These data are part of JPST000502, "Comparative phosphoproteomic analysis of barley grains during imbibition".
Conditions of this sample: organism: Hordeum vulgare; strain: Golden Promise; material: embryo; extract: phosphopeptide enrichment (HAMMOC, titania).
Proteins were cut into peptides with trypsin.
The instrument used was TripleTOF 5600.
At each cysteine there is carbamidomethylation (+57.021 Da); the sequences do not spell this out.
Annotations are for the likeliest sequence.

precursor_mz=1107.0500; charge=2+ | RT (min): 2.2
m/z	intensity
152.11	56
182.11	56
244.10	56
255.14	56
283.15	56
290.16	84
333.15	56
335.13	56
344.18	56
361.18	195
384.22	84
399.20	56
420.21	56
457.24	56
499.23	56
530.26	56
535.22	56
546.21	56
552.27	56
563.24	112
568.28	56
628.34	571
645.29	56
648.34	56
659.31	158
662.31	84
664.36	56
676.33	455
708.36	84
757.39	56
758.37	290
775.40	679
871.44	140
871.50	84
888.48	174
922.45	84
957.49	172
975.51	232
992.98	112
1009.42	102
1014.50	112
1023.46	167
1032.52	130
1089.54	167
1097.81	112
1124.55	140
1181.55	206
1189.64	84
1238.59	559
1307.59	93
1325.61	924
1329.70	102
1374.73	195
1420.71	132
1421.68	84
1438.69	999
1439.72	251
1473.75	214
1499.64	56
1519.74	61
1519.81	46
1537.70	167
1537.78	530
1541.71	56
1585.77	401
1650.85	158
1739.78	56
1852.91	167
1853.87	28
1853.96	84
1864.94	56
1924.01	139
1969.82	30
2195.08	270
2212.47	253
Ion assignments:
- 335.13: int. YGN
- 361.18: y3
- 457.24: y4-NH3
- 563.24: b5
- 628.34: y6
- 648.34: a6
- 659.31: b6-NH3
- 676.33: b6
- 757.39: b7-H2O
- 758.37: b7-NH3
- 775.40: b7
- 888.48: b8
- 922.45: y8
- 957.49: b9-H2O
- 975.51: b9
- 992.98: y19++
- 1032.52: b10
- 1089.54: b11
- 1124.55: y10
- 1181.55: y11
- 1238.59: y12
- 1307.59: y13-H2O
- 1325.61: y13
- 1420.71: y14-H2O
- 1421.68: b14-NH3
- 1438.69: b14
- 1519.74: y15-H2O
- 1537.78: y15
- 1585.77: b15
- 1650.85: y16
- 1852.91: b18
Assignment: DLYGNIVLSGGTTM[Oxidation]FPGIADR
Posterior probability: 99%
PTMs: oxidation on M14
Explained intensity: 67%
Bonds covered: 12 of 20
Observed mass: 2212.085 Da